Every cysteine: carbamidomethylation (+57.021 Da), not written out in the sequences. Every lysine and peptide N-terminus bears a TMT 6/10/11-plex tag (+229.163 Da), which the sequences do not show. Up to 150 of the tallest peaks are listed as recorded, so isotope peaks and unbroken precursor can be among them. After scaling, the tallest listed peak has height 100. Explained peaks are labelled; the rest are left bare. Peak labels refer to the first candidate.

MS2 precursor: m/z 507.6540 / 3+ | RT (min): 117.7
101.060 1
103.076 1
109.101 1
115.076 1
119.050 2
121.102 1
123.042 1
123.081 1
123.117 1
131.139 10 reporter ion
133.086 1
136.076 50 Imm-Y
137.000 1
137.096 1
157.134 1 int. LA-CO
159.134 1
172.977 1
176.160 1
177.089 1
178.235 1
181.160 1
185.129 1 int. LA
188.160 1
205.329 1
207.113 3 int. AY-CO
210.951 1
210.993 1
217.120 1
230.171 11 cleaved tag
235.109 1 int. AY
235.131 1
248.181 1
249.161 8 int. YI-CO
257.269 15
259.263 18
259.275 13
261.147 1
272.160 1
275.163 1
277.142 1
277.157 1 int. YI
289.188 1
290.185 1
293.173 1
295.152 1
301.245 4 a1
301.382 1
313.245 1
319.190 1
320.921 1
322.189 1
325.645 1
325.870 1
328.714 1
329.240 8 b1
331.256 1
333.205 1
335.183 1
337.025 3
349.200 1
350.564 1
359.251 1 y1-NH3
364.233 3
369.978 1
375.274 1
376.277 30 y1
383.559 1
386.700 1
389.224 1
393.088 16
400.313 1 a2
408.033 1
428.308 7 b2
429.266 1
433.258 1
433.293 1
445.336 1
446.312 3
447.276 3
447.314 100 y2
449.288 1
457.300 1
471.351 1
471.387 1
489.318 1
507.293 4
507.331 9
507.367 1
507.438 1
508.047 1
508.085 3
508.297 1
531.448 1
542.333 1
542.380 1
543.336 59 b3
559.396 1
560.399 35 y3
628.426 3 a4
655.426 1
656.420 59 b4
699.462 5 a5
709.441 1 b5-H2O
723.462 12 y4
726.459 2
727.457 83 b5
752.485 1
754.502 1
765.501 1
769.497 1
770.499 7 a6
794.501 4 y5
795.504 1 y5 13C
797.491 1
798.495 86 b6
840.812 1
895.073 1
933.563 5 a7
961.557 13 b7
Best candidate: VVDLAAYIAK - secure, 99%
Modified residues: only the fixed ones; Formula: C66[13C]8H123N13[15N]2O18; Theoretical neutral mass: 1519.9380 Da; Mass error: +1.5 ppm; Intensity explained: 82%; Backbone bonds with an ion: 9 of 9; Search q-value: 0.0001; Protein match: Glyceraldehyde-3-phosphate dehydrogenase 1 (gapA, P09124); Residues: 323-332; Taxon: Bacillus subtilis

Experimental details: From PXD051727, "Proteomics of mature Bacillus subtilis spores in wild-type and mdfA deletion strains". Sampled organism(s): Bacillus subtilis PY79. Sample conditions: strain: PY79; material: mature spores; extract: high pH reversed-phase peptide fraction; fraction: 6. Protein digestion was performed with trypsin. MS used: Orbitrap Fusion.